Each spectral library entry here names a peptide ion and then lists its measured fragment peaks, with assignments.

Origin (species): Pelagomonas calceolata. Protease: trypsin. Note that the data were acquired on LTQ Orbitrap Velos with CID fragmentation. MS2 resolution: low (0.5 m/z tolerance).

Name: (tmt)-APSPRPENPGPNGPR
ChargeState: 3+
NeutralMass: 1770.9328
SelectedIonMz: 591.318
#ProductMz | RelativeIntensity | Annotation
230.3 | 26 | 
248.3 | 5 | 
273.2 | 16 | a1
301.2 | 30 | b1
329.2 | 6 | y3
341.1 | 6 | 
356.0 | 7 | 
366.1 | 5 | 
369.8 | 18 | b5²⁺
432.5 | 6 | 
467.5 | 6 | 
468.8 | 19 | 
482.8 | 35 | b7²⁺
483.8 | 10 | 
485.4 | 23 | b3
486.4 | 10 | b3 13C
491.6 | 7 | 
508.9 | 7 | 
517.4 | 6 | 
518.1 | 6 | 
525.9 | 9 | 
526.7 | 7 | 
531.3 | 5 | 
540.1 | 65 | b8²⁺
541.1 | 11 | 
546.0 | 7 | 
547.2 | 12 | 
548.2 | 6 | 
554.8 | 15 | 
555.8 | 8 | 
558.7 | 24 | 
563.3 | 9 | 
564.1 | 7 | 
580.3 | 6 | y6-NH3
599.7 | 7 | 
603.5 | 9 | 
608.1 | 5 | 
613.2 | 6 | 
617.0 | 23 | b10²⁺
617.7 | 9 | 
618.5 | 6 | 
644.7 | 8 | 
674.3 | 15 | 
694.5 | 49 | y7
695.5 | 17 | y7 13C
721.5 | 27 | b5-NH3
722.6 | 28 | b12²⁺
727.9 | 14 | 
736.3 | 21 | y14²⁺
737.0 | 100 | 
742.3 | 7 | 
751.2 | 20 | b13²⁺
771.9 | 6 | 
772.5 | 8 | 
774.9 | 7 | 
776.4 | 6 | 
790.6 | 7 | 
791.5 | 7 | 
799.4 | 20 | b14²⁺
807.9 | 59 | 
808.7 | 56 | 
809.9 | 46 | 
1034.6 | 26 | y10
1035.5 | 8 | y10 13C
How sure: confident